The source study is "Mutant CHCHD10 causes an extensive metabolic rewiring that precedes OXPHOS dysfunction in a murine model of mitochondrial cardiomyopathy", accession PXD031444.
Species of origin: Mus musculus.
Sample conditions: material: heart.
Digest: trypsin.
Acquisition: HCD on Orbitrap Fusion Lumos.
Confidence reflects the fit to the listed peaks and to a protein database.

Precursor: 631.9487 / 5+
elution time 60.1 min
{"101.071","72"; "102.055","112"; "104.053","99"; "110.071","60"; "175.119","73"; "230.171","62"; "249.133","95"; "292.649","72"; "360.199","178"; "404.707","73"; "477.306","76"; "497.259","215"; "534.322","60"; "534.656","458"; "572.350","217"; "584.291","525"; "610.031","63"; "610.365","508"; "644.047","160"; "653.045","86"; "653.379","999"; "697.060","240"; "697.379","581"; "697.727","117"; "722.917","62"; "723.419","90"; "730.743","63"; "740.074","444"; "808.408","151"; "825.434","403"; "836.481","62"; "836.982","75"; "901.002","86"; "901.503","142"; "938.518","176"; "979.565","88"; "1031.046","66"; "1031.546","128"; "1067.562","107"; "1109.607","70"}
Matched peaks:
mz,ion
175.119,y1
360.199,y3
497.259,y4
249.133,y4(2+)
584.291,y5
292.649,y5(2+)
697.379,y6
825.434,y7
938.518,y8
1067.562,y9
477.306,b4(3+)
534.656,b6(3+)
572.350,b7(3+)
610.365,b8(3+)
979.565,b9(2+)
653.379,b9(3+)
697.060,b10(3+)
1109.607,b11(2+)
740.074,b11(3+)
808.408,y7-NH3
404.707,y7-NH3(2+)
101.071,imm(Q)
102.055,imm(E)
104.053,imm(M)
110.071,imm(H)
Rank 1: (+304.21)-K(+304.21)K(+304.21)MEGDLNEMEIQLSHANR
Estimated confidence: 99%
Monoisotopic mass: 3154.7049 Da; Precursor mass error: +0.7 ppm; Residues the ladder does not order: K1-E4, G5-D6, A17-N18